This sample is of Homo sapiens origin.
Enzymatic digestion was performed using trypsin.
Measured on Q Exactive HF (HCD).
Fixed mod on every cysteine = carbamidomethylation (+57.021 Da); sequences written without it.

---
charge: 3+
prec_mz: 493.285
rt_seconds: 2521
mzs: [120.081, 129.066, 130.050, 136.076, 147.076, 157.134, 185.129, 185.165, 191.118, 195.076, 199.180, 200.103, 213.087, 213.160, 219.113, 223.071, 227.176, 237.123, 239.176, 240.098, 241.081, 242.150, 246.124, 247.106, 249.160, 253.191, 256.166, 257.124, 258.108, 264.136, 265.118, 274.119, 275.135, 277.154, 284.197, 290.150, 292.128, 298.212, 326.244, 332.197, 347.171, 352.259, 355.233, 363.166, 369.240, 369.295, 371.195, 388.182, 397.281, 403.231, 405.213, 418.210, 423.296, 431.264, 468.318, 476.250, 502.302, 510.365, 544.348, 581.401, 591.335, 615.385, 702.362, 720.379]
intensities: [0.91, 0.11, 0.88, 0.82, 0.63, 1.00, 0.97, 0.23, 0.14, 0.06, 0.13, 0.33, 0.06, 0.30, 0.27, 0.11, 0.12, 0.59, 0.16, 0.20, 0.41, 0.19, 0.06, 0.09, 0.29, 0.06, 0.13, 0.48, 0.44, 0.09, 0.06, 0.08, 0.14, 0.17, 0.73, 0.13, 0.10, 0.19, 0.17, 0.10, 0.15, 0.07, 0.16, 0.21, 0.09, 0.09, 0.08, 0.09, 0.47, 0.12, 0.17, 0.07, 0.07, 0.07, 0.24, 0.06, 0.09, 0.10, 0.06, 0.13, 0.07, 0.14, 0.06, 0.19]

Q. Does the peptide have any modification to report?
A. Modifications to report: none.

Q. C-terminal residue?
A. Glutamine (Q)

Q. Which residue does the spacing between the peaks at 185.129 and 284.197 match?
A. Spacing 99.068 -> valine (V), residue mass 99.068.

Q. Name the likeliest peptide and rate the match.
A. ALVLIAFAQYLQQ [high, 99%]

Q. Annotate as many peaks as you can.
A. 120.081 [imm F], 129.066 [y1-18], 130.050 [y1-17], 136.076 [imm Y], 147.076 [y1], 157.134 [a2], 185.129 [b2], 185.165 [internal-LV-28], 191.118 [internal-AF-28], 199.180 [internal-LI-28], 200.103 [internal-AQ], 213.160 [internal-LV], 219.113 [internal-AF], 227.176 [internal-LI], 242.150 [internal-LQ], 249.160 [internal-YL-28], 257.124 [y2-18], 258.108 [y2-17], 264.136 [internal-QY-28], 275.135 [y2], 277.154 [internal-YL], 284.197 [b3], 290.150 [internal-AFA], 292.128 [internal-QY], 298.212 [internal-LIA], 326.244 [internal-LVL], 332.197 [internal-IAF], 347.171 [internal-FAQ], 363.166 [internal-AQY], 371.195 [y3-17], 397.281 [b4], 403.231 [internal-IAFA], 405.213 [internal-QYL], 418.210 [internal-AFAQ], 476.250 [internal-AQYL], 510.365 [b5], 581.401 [b6]

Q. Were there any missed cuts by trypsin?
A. Zero missed sites.

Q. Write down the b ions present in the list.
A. b2, b3, b4, b5 and b6.

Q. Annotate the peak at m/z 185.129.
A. At m/z 185.129: b2, corresponding to the first 2 residues (AL), charge 1+.